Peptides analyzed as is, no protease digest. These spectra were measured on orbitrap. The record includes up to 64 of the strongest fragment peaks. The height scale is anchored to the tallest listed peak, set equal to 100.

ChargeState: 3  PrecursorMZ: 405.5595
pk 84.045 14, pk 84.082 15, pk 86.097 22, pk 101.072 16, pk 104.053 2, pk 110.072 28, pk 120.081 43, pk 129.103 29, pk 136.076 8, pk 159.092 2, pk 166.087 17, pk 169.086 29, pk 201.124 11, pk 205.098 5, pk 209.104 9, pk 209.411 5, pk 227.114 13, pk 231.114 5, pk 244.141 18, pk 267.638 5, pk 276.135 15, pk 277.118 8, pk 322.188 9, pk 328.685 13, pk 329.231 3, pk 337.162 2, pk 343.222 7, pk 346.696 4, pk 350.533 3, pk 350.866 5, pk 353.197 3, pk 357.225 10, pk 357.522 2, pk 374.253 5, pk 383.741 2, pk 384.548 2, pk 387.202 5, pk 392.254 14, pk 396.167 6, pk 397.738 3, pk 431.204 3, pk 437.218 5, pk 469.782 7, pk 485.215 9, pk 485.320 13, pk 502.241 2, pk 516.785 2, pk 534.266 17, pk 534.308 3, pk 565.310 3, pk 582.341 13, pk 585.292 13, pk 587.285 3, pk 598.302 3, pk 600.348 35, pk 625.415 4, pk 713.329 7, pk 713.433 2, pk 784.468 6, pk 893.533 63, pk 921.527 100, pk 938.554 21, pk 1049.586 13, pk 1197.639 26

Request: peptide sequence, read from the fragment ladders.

Precursor (3+) at m/z 405.5595: neutral mass 1213.657 Da.

y ladder, read from the C-terminal end, beginning with water plus a proton (19.018):
y1 166.087: +147.069 = F
y3 431.204: +265.117 = a gap that may be H + Q (this step gives no order)
y4 502.241: +71.037 = A
Last y ion to whole peptide (MH+): 712.42 = a gap, left open

b fragments, read from the N-terminus, starting with one proton (1.007):
b2 244.141: +243.134 = a gap that may be D + K, or R + S (this step gives no order)
b3 357.225: +113.084 = L/I
b4 485.320: +128.095 = K
b5 600.348: +115.028 = D
b6 713.433: +113.085 = L/I
b7 784.468: +71.035 = A
b8 921.527: +137.059 = H
b9 1049.586: +128.059 = Q
Remaining mass between the last b ion and MH+ - H2O: 147.07 = F

Reading, N- to C-terminus: [243.134]LKDLAHQF (unresolved stretches are given as masses). L is written for L/I.

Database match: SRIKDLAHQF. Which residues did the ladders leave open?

Gap 243.134 -> SR (243.133)
The whole peptide comes to 1213.657 Da, against 1213.657 measured.

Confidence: very high
Peak annotations: [(166.087, "y_1 +F"), (431.204, "y_3 +HQ"), (502.241, "y_4 +A"), (244.141, "b_2 +SR"), (357.225, "b_3 +I"), (485.320, "b_4 +K"), (600.348, "b_5 +D"), (713.433, "b_6 +L"), (784.468, "b_7 +A"), (921.527, "b_8 +H"), (1049.586, "b_9 +Q"), (276.135, "y_2-H2O"), (277.118, "y_2-NH3"), (485.215, "y_4-NH3"), (598.302, "y_5-NH3"), (713.329, "y_6-NH3"), (227.114, "b_2-NH3"), (582.341, "b_5-H2O"), (516.785, "b_9-NH3(2+)"), (329.231, "a_3"), (893.533, "a_8"), (209.104, "internal AH"), (322.188, "internal LAH"), (337.162, "internal AHQ"), (437.218, "internal DLAH"), (84.045, "imm Q-NH3"), (84.082, "imm K-NH3"), (86.097, "imm L/I"), (101.072, "imm Q"), (110.072, "imm H"), (120.081, "imm F")]